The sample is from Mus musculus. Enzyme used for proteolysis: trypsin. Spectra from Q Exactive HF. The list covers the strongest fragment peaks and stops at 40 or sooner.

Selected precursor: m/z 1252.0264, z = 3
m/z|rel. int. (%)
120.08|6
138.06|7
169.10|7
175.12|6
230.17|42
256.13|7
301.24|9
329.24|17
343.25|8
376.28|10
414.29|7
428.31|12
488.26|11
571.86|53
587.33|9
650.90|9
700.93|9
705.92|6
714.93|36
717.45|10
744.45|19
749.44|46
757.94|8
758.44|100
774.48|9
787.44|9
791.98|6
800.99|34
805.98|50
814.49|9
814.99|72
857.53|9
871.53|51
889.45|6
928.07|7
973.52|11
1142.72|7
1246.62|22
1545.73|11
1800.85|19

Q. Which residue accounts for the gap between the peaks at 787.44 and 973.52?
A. The two peaks differ by 186.08; this matches tryptophan (W), residue mass 186.08.

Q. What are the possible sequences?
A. [TMT6plex]-VVIK[TMT6plex]EDGTQSLIIVPASPSDSGEWTVVAQNR (secure, 99%)

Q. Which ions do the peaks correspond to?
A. int PA at 169.10, y_1 at 175.12, tag ion at 230.17, int PAS at 256.13, a_1 at 301.24, b_1 at 329.24, b_2 at 428.31, y_4 at 488.26, b_6++ at 571.86, y_5 at 587.33, b_8++ at 650.90, b_9-H2O++ at 705.92, b_9++ at 714.93, b_10-H2O++ at 749.44, b_10++ at 758.44, y_7 at 787.44, b_11-H2O++ at 805.98, b_11++ at 814.99, b_12++ at 871.53, b_13++ at 928.07, y_8 at 973.52, b_6 at 1142.72, y_11 at 1246.62, y_14 at 1545.73, y_17 at 1800.85

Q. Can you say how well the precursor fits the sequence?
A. Theoretical m/z 1252.0191; mass error +5.8 ppm.

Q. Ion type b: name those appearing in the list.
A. b1, b2, b6, b8, b9, b10, b11, b12 and b13.